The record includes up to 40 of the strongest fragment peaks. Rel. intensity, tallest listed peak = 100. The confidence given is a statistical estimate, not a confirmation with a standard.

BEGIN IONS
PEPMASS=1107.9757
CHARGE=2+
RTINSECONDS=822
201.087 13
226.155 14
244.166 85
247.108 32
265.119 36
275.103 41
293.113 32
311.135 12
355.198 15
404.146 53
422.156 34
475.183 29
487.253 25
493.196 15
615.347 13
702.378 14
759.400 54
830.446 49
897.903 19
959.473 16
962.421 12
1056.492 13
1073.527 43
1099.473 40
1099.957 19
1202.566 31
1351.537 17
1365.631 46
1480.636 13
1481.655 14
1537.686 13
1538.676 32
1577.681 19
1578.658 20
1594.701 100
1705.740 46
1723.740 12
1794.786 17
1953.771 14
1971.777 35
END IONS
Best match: EYEAQGGDYENEAGSKNEPK
Match probability: 99%
Elemental formula: C92H135N25O39
Theoretical neutral mass: 2213.9349 Da
Precursor error: +0.9 ppm
Share of listed intensity explained: 77%
Bonds covered: 14 of 19
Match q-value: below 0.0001
Source protein: Uncharacterized protein (SMACR_03335, A0A8S8ZEV2)
Position in protein: 46-65
Taxon: Sordaria macrospora
Peak annotations: 201.087 = internal EA, 226.155 = y2-H2O+, 244.166 = y2+, 265.119 = a2+, 275.103 = b2-H2O+, 293.113 = b2+, 355.198 = y3-H2O+, 404.146 = b3-H2O+, 422.156 = b3+, 475.183 = b4-H2O+, 487.253 = y4+, 493.196 = b4+, 615.347 = y5+, 702.378 = y6+, 759.400 = y7+, 959.473 = y9+, 1056.492 = y10-NH3+, 1073.527 = y10+, 1099.473 = precursor-NH3++, 1202.566 = y11+, 1365.631 = y12+, 1537.686 = y14+, 1577.681 = y15-NH3+, 1594.701 = y15+, 1705.740 = y16-NH3+, 1953.771 = b18-H2O+, 1971.777 = b18+

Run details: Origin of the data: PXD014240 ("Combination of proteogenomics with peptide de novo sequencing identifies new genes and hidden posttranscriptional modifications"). The sample analysed here came from Sordaria macrospora. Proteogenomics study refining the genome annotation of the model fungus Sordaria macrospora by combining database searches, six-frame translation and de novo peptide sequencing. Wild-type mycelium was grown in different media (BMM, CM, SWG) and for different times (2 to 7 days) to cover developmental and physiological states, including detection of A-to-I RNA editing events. Sample conditions: strain: R19027 (wild type); genotype: wild type; genome: PRJNA391581; material: mycelium; time: 7 days; medium: BMM liquid medium; method: trypsin digestion, pH 8. Enzyme used for proteolysis: trypsin.